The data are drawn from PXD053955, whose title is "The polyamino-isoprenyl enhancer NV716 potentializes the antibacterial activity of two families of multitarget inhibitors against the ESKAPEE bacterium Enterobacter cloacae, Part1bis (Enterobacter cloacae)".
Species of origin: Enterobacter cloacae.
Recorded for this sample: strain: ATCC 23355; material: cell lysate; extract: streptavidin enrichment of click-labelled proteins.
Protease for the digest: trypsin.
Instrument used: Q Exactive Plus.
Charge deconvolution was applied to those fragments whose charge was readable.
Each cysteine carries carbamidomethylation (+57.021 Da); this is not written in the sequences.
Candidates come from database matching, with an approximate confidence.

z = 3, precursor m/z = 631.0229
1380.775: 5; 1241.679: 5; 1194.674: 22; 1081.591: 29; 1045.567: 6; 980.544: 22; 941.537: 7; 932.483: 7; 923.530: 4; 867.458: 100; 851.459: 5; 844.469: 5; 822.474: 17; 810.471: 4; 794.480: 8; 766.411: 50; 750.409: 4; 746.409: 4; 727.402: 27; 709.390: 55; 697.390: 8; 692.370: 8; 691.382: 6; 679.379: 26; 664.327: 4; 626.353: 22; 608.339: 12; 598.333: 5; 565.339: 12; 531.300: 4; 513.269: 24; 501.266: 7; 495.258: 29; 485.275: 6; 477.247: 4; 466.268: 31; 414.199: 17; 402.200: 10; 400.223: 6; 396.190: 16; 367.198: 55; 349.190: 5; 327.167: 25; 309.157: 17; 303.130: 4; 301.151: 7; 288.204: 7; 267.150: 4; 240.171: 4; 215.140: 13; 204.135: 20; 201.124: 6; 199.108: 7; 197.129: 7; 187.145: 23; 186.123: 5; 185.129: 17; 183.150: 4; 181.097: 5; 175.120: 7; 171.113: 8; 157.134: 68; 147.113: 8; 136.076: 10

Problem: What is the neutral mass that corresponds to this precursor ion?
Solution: (m/z − 1.00728) × 3 = 1890.047 Da.

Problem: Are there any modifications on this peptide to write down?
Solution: No, nothing to report.

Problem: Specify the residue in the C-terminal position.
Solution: K (lysine).

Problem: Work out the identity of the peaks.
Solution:
147.11: y1 +K
204.14: y2 +G
367.20: y3 +Y
466.27: y4 +V
565.34: y5 +V
679.38: y6 +N
766.41: y7 +S
867.46: y8 +T
980.54: y9 +I
1081.59: y10 +T
1194.67: y11 +L
1380.78: y13 +SV
185.13: b2 +AI
697.39: b7
810.47: b8 +L
186.12: y2-H2O
349.19: y3-H2O
746.41: y14-NH3^2
157.13: a2
171.11: PT-CO internal
181.10: PT-H2O internal
187.15: LT-CO internal
197.13: LT-H2O internal
199.11: PT internal
215.14: LT internal
301.15: SNV internal
303.13: TSN internal
309.16: PTQ-H2O internal
327.17: PTQ internal
400.22: SNVV internal
402.20: TSNV internal
414.20: PTQS internal
513.27: PTQSV internal
626.35: PTQSVL internal
136.08: imm(Y)

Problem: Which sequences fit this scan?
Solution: {"AIPTQSVLTITSNVVYGK": "almost certain, 99%"}

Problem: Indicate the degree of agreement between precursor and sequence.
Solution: Using the theoretical m/z of 631.0227, one obtains an error of +0.3 ppm.